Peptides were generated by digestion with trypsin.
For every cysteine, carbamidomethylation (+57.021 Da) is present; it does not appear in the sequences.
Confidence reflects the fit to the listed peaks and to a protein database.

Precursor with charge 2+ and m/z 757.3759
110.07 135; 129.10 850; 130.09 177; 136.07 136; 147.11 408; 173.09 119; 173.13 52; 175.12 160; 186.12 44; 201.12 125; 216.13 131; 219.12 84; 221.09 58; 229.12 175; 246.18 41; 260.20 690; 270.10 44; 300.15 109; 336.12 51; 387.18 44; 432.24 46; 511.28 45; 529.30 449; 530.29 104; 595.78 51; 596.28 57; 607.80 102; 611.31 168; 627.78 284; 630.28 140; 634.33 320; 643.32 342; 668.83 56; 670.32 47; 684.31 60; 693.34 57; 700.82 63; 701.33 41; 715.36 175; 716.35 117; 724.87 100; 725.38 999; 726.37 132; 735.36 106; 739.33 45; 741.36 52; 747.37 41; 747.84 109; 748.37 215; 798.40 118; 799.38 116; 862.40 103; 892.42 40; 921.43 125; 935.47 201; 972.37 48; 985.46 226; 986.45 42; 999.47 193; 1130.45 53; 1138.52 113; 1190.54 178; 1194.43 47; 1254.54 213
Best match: LDASKHM[+15.9949]WPGDIK
Probability correct: 50%
Alternatives: IDASKHM[+15.9949]WPGDIK (confidence 50%)
The I/L forms fit the peaks equally well.
Neutral mass: 1512.737 Da
Fragment ions for the first candidate:
147.11,y1
260.20,y2
432.24,y4
529.30,y5
715.36,y6
862.40,y7
999.47,y8
607.80,y10^2
643.32,y11^2
700.82,y12^2
229.12,b2
300.15,b3
387.18,b4
799.38,b7
985.46,b8
1254.54,b11
627.78,b11^2
684.31,b12^2
129.10,y1-H2O
130.09,y1-NH3
511.28,y5-H2O
935.47,y8-CH4SO
668.83,y12-CH4SO^2
634.33,b6-H2O
201.12,a2
725.38,prec-CH4SO^2
748.37,prec-H2O^2
216.13,internal SK
270.10,internal PGD
110.07,imm. H